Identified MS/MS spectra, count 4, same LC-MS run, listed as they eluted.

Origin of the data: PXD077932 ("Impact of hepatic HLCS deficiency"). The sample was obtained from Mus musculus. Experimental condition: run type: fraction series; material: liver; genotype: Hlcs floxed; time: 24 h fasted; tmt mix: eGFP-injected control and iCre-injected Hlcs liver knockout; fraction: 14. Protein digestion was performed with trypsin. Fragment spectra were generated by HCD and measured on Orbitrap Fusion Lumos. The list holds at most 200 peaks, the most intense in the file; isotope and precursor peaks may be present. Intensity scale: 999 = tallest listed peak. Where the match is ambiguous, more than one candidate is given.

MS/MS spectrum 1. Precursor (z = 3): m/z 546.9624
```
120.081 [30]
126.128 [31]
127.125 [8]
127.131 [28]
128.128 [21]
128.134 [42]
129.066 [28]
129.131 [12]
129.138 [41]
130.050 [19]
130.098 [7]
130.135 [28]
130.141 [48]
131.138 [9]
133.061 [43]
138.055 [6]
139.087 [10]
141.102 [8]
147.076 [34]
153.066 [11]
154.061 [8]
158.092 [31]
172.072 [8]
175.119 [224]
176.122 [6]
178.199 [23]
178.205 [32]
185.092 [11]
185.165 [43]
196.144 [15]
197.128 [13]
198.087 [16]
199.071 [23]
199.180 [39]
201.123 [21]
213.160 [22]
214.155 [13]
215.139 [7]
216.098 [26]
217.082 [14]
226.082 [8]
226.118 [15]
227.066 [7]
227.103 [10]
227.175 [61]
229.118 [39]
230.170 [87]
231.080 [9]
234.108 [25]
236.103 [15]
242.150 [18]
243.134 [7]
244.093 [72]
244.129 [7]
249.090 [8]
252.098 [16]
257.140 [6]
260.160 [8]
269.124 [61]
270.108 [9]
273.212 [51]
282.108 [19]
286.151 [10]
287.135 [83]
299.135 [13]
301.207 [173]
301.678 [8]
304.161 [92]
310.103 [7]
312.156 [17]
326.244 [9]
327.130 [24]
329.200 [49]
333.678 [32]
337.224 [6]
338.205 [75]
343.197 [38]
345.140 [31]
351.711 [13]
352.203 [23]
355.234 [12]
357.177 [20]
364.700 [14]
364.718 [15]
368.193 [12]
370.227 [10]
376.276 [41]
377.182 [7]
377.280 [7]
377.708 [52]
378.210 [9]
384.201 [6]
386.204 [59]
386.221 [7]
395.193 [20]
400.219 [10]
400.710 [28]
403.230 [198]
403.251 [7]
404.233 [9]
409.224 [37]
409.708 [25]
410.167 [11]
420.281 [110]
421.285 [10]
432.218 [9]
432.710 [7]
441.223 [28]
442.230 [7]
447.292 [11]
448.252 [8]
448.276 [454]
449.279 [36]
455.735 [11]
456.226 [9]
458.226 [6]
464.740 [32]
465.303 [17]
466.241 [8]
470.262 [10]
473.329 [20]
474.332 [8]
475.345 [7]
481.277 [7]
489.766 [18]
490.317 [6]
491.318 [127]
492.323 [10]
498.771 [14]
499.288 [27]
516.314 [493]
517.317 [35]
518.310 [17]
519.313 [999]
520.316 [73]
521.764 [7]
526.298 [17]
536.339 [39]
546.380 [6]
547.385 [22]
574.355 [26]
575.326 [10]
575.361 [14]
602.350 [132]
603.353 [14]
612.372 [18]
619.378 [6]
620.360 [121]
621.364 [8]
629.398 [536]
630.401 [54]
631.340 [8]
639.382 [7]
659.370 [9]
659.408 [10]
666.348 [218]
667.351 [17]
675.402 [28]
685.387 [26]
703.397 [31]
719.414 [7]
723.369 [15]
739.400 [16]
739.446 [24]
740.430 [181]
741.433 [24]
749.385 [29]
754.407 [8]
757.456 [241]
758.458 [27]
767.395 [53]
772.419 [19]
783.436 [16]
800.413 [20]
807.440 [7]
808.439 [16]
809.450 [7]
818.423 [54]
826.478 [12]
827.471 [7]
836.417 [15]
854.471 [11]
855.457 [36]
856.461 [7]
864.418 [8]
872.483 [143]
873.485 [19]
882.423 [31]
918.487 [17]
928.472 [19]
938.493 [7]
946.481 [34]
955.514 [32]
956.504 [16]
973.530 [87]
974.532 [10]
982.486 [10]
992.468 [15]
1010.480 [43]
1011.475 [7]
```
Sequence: (+229.16)-AFAM(+15.99)TN(+0.98)QILVER
Confidence: 99%
Elemental formula: C69[13C]4H120N17[15N]O22S
Matched intensity: 77%
Source protein: Carbamoyl-phosphate synthase [ammonia], mitochondrial (Cps1, Q8C196)
Annotation:
ion	m/z
imm. F	120.081
tag reporter	126.128
tag reporter	127.125
tag reporter	127.131
tag reporter	128.128
tag reporter	128.134
tag reporter	129.131
tag reporter	129.138
tag reporter	130.135
tag reporter	130.141
tag reporter	131.138
y1-NH3	158.092
y1	175.119
y1 isotope	176.122
int. LV-CO	185.165
int. TN(+0.98)-H2O	199.071
int. IL-CO	199.180
int. VE-CO	201.123
int. LV	213.160
int. QI-CO	214.155
int. N(+0.98)Q-CO	216.098
int. TN(+0.98)	217.082
int. IL	227.175
int. VE	229.118
tag ion	230.170
int. M(+15.99)T-H2O	231.080
int. QI	242.150
int. N(+0.98)Q	244.093
int. M(+15.99)T	249.090
a1	273.212
y2-H2O	286.151
y2-NH3	287.135
b1	301.207
y2	304.161
int. ILV	326.244
int. TN(+0.98)Q-H2O	327.130
int. TN(+0.98)Q	345.140
int. QIL	355.234
int. N(+0.98)QI	357.177
y6-H2O++	370.227
y3-NH3	386.204
y3	403.230
y3 isotope	404.233
a2	420.281
a2 isotope	421.285
b2	448.276
b2 isotope	449.279
int. TN(+0.98)QI	458.226
int. N(+0.98)QIL	470.262
a3	491.318
a3 isotope	492.323
y4-NH3	499.288
y4	516.314
y4 isotope	517.317
b3	519.313
b3 isotope	520.316
b4-CH4SO	602.350
b4-CH4SO isotope	603.353
y5-NH3	612.372
y5	629.398
y5 isotope	630.401
b4	666.348
b4 isotope	667.351
b5-CH4SO	703.397
a5	739.400
y6-H2O	739.446
y6-NH3	740.430
y6-NH3 isotope	741.433
b5-H2O	749.385
y6	757.456
y6 isotope	758.458
b5	767.395
b6-CH4SO	818.423
y7-H2O	854.471
y7-NH3	855.457
y7-NH3 isotope	856.461
b6-H2O	864.418
y7	872.483
y7 isotope	873.485
b6	882.423
b7-CH4SO	946.481
y8-H2O	955.514
y8-NH3	956.504
y8	973.530
y8 isotope	974.532
a7	982.486
b7-H2O	992.468
b7	1010.480
b7 isotope	1011.475

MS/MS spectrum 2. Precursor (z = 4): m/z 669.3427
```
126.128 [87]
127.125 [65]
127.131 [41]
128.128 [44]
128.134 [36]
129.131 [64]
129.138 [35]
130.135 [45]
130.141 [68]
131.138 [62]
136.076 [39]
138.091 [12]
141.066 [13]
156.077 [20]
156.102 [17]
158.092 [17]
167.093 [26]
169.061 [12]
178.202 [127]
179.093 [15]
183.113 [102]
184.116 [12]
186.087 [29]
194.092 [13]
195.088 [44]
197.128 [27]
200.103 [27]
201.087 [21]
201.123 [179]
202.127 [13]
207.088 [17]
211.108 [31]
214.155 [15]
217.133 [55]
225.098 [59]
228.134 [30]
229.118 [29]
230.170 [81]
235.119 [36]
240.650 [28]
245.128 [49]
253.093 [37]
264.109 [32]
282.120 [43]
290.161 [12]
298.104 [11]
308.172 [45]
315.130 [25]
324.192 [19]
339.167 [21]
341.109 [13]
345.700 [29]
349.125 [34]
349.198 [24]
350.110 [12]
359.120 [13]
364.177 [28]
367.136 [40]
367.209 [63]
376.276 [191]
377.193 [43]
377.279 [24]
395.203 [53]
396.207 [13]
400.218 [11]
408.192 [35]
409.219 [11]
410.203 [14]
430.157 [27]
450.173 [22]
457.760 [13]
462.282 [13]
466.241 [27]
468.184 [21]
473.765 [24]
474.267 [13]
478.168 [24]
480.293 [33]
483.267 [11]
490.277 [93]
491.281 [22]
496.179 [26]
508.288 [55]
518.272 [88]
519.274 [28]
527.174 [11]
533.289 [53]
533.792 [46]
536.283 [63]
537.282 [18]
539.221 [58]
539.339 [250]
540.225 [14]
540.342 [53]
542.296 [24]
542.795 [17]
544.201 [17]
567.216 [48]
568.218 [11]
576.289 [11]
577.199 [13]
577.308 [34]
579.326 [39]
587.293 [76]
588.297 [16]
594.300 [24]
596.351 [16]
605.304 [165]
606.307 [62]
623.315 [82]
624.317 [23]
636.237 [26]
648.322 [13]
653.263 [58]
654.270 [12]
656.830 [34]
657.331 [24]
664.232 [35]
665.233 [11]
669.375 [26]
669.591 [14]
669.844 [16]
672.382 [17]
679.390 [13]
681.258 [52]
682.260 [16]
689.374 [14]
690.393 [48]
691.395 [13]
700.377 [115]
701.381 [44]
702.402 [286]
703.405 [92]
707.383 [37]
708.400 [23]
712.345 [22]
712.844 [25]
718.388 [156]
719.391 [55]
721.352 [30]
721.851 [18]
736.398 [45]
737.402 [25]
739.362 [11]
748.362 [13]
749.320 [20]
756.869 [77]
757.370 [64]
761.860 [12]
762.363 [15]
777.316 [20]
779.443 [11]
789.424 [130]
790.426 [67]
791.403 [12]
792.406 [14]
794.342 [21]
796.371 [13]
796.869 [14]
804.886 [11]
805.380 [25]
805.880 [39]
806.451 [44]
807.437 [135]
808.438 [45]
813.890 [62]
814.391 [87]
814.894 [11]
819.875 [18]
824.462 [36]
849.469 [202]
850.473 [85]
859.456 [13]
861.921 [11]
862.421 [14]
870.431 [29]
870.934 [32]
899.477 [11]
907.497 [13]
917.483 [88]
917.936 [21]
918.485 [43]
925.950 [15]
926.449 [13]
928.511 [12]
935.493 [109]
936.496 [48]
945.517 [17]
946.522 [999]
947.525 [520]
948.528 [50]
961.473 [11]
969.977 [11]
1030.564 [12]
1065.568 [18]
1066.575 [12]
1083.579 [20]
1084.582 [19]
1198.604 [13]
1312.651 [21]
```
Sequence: EVLGHSIAQLNAENDHPFYYK(+229.16)
Confidence: 99%
Elemental formula: C119[13C]4H181N30[15N]O36
Matched intensity: 74%
Source protein: Kininogen-1 (Kng1, O08677)
Annotation:
ion	m/z
tag reporter	126.128
tag reporter	127.125
tag reporter	127.131
tag reporter	128.128
tag reporter	128.134
tag reporter	129.131
tag reporter	129.138
tag reporter	130.135
tag reporter	130.141
tag reporter	131.138
imm. Y	136.076
int. NA-CO	158.092
int. GH-CO	167.093
int. NA	186.087
int. GH	195.088
int. AQ	200.103
int. AE	201.087
a2	201.123
a2 isotope	202.127
int. HS-H2O	207.088
b2-H2O	211.108
int. PF-CO	217.133
int. HS	225.098
int. LN	228.134
b2	229.118
tag ion	230.170
int. HP	235.119
int. PF	245.128
int. DH	253.093
int. GHS-H2O	264.109
int. GHS	282.120
int. LGH	308.172
int. NAE	315.130
b3-H2O	324.192
int. END-H2O	341.109
int. END	359.120
int. NDH	367.136
y1	376.276
y1 isotope	377.279
int. LGHS	395.203
int. LGHS isotope	396.207
int. SIAQ	400.218
int. PFY	408.192
int. HSIA	409.219
int. AEND	430.157
y5++	473.765
y5++ isotope	474.267
int. ENDH	496.179
a5	508.288
b5-H2O	518.272
b5-H2O isotope	519.274
b5	536.283
b5 isotope	537.282
y2	539.339
y2 isotope	540.342
y6++	542.296
y6++ isotope	542.795
b6-H2O	605.304
b6-H2O isotope	606.307
b6	623.315
b6 isotope	624.317
y8-NH3++	648.322
y8++	656.830
y8++ isotope	657.331
y3	702.402
y3 isotope	703.405
a7	708.400
y9-H2O++	712.345
y9-NH3++	712.844
b7-H2O	718.388
b7-H2O isotope	719.391
y9++	721.352
y9++ isotope	721.851
b7	736.398
b7 isotope	737.402
y10-NH3++	748.362
y10++	756.869
y10++ isotope	757.370
a8	779.443
b8-H2O	789.424
b8-H2O isotope	790.426
y11-H2O++	804.886
y11-NH3++	805.380
y11-NH3++ isotope	805.880
b8	807.437
b8 isotope	808.438
y11++	813.890
y11++ isotope	814.391
y11++ 2nd isotope	814.894
y4	849.469
y4 isotope	850.473
y12-NH3++	861.921
y12-NH3++ isotope	862.421
y12++	870.431
y12++ isotope	870.934
a9	907.497
b9-H2O	917.483
b9-H2O isotope	918.485
y13-NH3++	925.950
y13-NH3++ isotope	926.449
b9	935.493
b9 isotope	936.496
y5	946.522
y5 isotope	947.525
y5 2nd isotope	948.528
y14-NH3++	961.473
y14++	969.977
b10-H2O	1030.564
y6	1083.579
y6 isotope	1084.582
y7	1198.604
y8	1312.651

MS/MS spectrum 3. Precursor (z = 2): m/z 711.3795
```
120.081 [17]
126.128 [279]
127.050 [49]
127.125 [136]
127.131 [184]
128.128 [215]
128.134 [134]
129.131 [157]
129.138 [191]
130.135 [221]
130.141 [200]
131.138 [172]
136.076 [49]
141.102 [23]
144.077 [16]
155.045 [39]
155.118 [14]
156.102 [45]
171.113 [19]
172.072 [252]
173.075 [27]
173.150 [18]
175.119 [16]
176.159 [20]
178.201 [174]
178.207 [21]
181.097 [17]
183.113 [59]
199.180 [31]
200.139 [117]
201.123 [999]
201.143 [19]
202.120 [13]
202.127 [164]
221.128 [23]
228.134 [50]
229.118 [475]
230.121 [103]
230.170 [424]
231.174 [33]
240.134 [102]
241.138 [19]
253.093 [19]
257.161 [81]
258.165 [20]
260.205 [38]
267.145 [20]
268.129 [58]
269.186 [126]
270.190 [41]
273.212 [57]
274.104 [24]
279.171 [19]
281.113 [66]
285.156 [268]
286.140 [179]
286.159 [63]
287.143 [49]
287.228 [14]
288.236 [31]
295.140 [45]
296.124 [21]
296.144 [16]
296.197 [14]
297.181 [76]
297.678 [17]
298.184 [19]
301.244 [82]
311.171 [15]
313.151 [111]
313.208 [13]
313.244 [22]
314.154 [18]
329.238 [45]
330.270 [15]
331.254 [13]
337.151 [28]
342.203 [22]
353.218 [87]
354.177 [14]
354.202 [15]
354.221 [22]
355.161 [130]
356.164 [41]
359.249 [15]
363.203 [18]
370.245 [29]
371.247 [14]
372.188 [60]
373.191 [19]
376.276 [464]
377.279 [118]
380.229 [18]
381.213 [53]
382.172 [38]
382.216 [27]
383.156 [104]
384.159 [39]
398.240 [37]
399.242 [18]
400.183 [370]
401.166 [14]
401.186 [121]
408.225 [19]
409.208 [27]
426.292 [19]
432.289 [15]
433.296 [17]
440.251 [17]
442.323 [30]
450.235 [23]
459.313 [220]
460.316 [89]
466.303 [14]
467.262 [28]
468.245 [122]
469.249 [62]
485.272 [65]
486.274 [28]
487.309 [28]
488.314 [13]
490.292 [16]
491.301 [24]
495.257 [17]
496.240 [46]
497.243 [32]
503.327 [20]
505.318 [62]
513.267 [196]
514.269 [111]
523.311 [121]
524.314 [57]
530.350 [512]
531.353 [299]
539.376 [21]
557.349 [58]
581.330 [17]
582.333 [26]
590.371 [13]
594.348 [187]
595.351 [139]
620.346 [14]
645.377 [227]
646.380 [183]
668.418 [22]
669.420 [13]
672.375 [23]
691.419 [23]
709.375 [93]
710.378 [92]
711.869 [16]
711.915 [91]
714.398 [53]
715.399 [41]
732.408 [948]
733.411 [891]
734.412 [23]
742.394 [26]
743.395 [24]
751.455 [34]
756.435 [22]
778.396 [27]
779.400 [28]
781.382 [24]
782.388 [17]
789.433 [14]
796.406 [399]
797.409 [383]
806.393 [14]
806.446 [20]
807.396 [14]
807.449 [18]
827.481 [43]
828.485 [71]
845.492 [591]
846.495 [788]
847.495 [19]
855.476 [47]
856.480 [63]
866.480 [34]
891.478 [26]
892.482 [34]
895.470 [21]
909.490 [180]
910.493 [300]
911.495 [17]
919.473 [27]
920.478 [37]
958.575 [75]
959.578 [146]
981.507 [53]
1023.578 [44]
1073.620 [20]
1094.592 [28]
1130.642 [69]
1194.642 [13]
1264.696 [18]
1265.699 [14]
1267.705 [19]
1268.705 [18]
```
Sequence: DIGNIISDAM(+15.99)K(+229.16)
Confidence: 99%
Elemental formula: C57[13C]4H105N14[15N]O21S
Matched intensity: 67%
Source protein: 60 kDa heat shock protein, mitochondrial (Hspd1, P63038)
Annotation:
ion	m/z
tag reporter	126.128
tag reporter	127.125
tag reporter	127.131
tag reporter	128.128
tag reporter	128.134
tag reporter	129.131
tag reporter	129.138
tag reporter	130.135
tag reporter	130.141
tag reporter	131.138
a2	201.123
a2 isotope	202.127
b2	229.118
b2 isotope	230.121
tag ion	230.170
tag ion isotope	231.174
b3-H2O	268.129
int. SDA	274.104
int. IGN	285.156
b3	286.140
int. IGN isotope	286.159
b3 isotope	287.143
y1-NH3	359.249
a4	372.188
a4 isotope	373.191
y1	376.276
y1 isotope	377.279
b4-H2O	382.172
b4-NH3	383.156
b4-NH3 isotope	384.159
int. IGNI	398.240
int. IGNI isotope	399.242
b4	400.183
b4 isotope	401.186
y2-CH4SO	459.313
y2-CH4SO isotope	460.316
a5	485.272
a5 isotope	486.274
b5-H2O	495.257
b5-NH3	496.240
b5-NH3 isotope	497.243
b5	513.267
b5 isotope	514.269
y2	523.311
y2 isotope	524.314
y3-CH4SO	530.350
y3-CH4SO isotope	531.353
y3	594.348
y3 isotope	595.351
y4-CH4SO	645.377
y4-CH4SO isotope	646.380
y4	709.375
y5-CH4SO	732.408
y5-CH4SO isotope	733.411
y5-CH4SO 2nd isotope	734.412
y5-H2O	778.396
y5	796.406
y5 isotope	797.409
y6-CH4SO	845.492
y6-H2O	891.478
y6	909.490
y7-CH4SO	958.575

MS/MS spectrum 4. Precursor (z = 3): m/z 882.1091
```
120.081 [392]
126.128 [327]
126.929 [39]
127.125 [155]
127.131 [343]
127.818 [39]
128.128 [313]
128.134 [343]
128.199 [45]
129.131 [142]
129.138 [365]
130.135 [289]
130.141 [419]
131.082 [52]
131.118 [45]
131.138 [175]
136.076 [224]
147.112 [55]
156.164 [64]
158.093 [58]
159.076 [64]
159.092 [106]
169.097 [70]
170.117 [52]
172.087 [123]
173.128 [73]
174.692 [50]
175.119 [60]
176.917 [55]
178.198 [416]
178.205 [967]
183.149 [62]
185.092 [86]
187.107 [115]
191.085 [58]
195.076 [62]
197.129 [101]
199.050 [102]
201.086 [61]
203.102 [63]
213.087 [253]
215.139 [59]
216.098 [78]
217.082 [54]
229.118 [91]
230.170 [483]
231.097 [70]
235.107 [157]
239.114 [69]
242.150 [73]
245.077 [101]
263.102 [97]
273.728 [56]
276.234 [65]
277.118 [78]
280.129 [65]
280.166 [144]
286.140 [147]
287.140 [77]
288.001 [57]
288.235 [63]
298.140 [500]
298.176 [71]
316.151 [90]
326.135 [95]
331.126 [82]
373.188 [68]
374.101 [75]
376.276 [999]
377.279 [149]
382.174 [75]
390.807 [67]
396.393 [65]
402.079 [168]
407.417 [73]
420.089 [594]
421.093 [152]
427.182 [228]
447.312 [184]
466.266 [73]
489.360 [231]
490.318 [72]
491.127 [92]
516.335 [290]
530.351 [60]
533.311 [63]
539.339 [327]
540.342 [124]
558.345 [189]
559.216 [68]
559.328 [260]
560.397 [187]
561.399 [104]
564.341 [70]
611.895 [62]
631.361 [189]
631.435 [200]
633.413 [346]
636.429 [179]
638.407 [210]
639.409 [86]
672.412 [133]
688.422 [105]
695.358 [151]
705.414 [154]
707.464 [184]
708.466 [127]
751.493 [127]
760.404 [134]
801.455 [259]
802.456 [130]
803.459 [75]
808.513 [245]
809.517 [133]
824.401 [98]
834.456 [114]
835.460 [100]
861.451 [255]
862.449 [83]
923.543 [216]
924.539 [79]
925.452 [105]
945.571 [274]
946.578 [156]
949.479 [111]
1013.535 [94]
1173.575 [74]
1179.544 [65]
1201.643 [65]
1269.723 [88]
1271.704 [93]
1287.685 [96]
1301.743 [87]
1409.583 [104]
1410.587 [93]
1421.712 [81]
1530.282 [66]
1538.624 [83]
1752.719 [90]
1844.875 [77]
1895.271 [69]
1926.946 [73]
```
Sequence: (+229.16)-TNLFEDDDDDEVDLFAIAK(+229.16) isolated at M+1
Confidence: 99%
Elemental formula: C111[13C]8H181N23[15N]2O42
Matched intensity: 32%
Source protein: WASH complex subunit 2 (Washc2, Q6PGL7)
Annotation:
ion	m/z
imm. F	120.081
tag reporter	126.128
tag reporter	127.125
tag reporter	127.131
tag reporter	128.128
tag reporter	128.134
tag reporter	129.131
tag reporter	129.138
tag reporter	130.135
tag reporter	130.141
tag reporter	131.138
tag ion	230.170
y1	376.276
y1 isotope	377.279
y2	447.312
a3	530.351
b3	558.345
y3	560.397
y3 isotope	561.399
y4	631.435
b4	705.414
b5	834.456
b5 isotope	835.460
b6	949.479
b8	1179.544
b10	1409.583
b10 isotope	1410.587
b11	1538.624
b13	1752.719